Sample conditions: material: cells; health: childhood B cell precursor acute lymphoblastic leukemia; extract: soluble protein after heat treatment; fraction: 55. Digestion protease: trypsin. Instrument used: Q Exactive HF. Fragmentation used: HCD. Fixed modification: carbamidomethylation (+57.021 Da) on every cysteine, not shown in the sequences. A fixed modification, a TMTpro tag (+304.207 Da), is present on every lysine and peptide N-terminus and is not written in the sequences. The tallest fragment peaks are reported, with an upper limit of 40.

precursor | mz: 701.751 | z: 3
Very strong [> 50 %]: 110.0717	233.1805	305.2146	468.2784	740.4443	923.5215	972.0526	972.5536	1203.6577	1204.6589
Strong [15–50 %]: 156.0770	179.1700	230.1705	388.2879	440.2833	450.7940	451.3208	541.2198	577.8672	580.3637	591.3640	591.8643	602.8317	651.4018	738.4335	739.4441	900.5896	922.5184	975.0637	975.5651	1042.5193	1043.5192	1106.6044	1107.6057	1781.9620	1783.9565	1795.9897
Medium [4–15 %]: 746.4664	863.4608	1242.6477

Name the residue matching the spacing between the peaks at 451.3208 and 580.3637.
The step is 129.0429; glutamate (E) has residue mass 129.0426 and matches it.

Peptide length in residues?
Residue count: 11.

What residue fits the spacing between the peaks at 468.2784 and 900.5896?
The spacing of 432.3112 matches lysine (K) with a TMTpro tag, whose residue mass is 432.3021.

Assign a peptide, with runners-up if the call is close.
YKPPSPSSAEK
Confidence: almost certain
Close rivals: n/a

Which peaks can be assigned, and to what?
451.3208 y1; 580.3637 y2; 651.4018 y3; 738.4335 y4; 922.5184 y6; 1106.6044 y8; 1203.6577 y9; 468.2784 b1; 900.5896 b2; 450.7940 b2++; 591.3640 b5++; 440.2833 a1; 305.2146 intact tag; 591.8643 b5++ M+1; 923.5215 y6 M+1; 1107.6057 y8 M+1

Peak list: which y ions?
y1, y2, y3, y4, y6, y8 and y9.